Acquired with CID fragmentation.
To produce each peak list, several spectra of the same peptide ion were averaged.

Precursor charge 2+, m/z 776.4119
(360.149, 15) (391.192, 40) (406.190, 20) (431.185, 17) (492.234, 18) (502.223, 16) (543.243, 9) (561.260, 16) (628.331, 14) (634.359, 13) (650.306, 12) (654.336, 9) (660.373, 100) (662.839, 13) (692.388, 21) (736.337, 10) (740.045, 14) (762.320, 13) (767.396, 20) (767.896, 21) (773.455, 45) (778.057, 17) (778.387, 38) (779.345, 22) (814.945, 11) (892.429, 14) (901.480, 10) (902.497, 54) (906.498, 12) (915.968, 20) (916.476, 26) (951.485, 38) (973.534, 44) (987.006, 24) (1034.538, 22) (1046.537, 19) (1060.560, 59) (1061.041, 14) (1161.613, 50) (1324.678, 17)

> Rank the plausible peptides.
* NLYTSAELPAGLFR, probability 99%

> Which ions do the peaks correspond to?
y6	660.373
y7	773.455
y8	902.497
y9	973.534
y10	1060.560
y11	1161.613
y12	1324.678
y12²⁺	662.839
b3	391.192
b4	492.234
b6	650.306
b7	779.345
b8	892.429
b5-H2O	561.260
b7-NH3	762.320
precursor-H2O²⁺	767.396
precursor-NH3²⁺	767.896

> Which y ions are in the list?
y6, y7, y8, y9, y10, y11 and y12.

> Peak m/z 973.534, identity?
m/z: 973.534 | Ion: y9 | Description: the last 9 residues (AELPAGLFR), charge 1+

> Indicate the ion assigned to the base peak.
The signal at m/z 660.373 corresponds to y6, namely the last 6 residues (PAGLFR), charge 1+.

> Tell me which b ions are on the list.
b3, b4, b6, b7 and b8.